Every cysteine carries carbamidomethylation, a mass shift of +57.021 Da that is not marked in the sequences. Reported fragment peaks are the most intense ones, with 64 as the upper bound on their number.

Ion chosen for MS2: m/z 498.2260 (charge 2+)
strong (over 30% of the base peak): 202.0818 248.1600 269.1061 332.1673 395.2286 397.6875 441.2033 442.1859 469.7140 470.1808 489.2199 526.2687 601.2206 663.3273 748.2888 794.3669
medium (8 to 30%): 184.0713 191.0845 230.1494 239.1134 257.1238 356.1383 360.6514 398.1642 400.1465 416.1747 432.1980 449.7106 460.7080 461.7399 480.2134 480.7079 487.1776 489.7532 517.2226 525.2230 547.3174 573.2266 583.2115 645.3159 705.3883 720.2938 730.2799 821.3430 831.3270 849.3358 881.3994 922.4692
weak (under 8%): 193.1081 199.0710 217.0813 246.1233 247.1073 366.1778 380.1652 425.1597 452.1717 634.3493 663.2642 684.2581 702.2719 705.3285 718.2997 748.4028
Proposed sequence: GGSMHMFTK
Estimated confidence: high, 99%
Runners-up: nothing close
Formula: C42H66N12O12S2; Monoisotopic mass: 994.4365 Da; Mass error: +1.0 ppm; Cleavages seen: 8 of 8; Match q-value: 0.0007; Protein match: Pyruvate dehydrogenase E1 component subunit alpha, mitochondrial (CTHT_0069820, G0SHF3); Organism: Chaetomium thermophilum; Stretches of unproven order: none
Fragment annotation: 248.1600 = y2; 395.2286 = y3; 526.2687 = y4; 663.3273 = y5; 332.1673 = y5++; 794.3669 = y6; 397.6875 = y6++; 881.3994 = y7; 441.2033 = y7++; 469.7140 = y8++; 202.0818 = b3; 470.1808 = b5; 601.2206 = b6; 748.2888 = b7; 849.3358 = b8; 230.1494 = y2-H2O; 645.3159 = y5-H2O; 432.1980 = y7-H2O++; 460.7080 = y8-H2O++; 184.0713 = b3-H2O; 452.1717 = b5-H2O; 583.2115 = b6-H2O; 730.2799 = b7-H2O; 831.3270 = b8-H2O; 442.1859 = a5; 573.2266 = a6; 720.2938 = a7; 821.3430 = a8; 489.2199 = p-H2O++; 269.1061 = int MH; 356.1383 = int SMH; 380.1652 = int MFT; 400.1465 = int MHM; 416.1747 = int HMF; 487.1776 = int SMHM; 517.2226 = int HMFT

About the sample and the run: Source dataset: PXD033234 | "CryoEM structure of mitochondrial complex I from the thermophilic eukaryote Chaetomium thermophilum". Organism: Thermochaetoides thermophila. Sample details: material: purified mitochondrial complex I. Proteins were cut into peptides with trypsin. Peptides were fragmented with HCD and the spectra were recorded on Orbitrap Fusion Lumos.